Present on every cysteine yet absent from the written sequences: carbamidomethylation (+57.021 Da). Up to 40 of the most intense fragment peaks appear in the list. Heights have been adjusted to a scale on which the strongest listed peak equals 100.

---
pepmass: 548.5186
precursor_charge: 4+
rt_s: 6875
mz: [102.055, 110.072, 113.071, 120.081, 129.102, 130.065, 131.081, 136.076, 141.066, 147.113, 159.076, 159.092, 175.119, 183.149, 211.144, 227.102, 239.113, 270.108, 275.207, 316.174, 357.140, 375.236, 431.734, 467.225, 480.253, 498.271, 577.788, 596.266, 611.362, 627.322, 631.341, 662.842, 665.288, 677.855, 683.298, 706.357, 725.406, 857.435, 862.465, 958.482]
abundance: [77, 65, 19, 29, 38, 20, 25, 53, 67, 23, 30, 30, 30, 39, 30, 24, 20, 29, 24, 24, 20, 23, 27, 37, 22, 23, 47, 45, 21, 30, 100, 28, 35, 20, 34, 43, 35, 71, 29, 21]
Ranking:
- HTDLESPSAVYEHNHVSLR - confident, 99%
Molecular formula: C94H143N29O32 | Mass error: -0.0 ppm | Explained intensity: 57% | Observed mass: 2190.045 Da | Residues whose order the peaks leave open: H1-T2, D3-L4, Y11-E12, H15-V16, S17-L18
Ion assignments: 102.055 = Imm-E, 110.072 = Imm-H, 131.081 = int SA-CO, 136.076 = Imm-Y, 141.066 = int SA-H2O, 159.076 = int SA, 175.119 = y1, 239.113 = b2, 375.236 = y3, 431.734 = y7^2+, 467.225 = b4, 577.788 = y9^2+, 596.266 = b5, 611.362 = y5, 627.322 = y10^2+, 662.842 = y11^2+, 665.288 = b6-H2O, 683.298 = b6, 706.357 = y12^2+, 725.406 = y6, 862.465 = y7

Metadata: Taxon: Homo sapiens. Enzyme: trypsin. The method of fragmentation was HCD.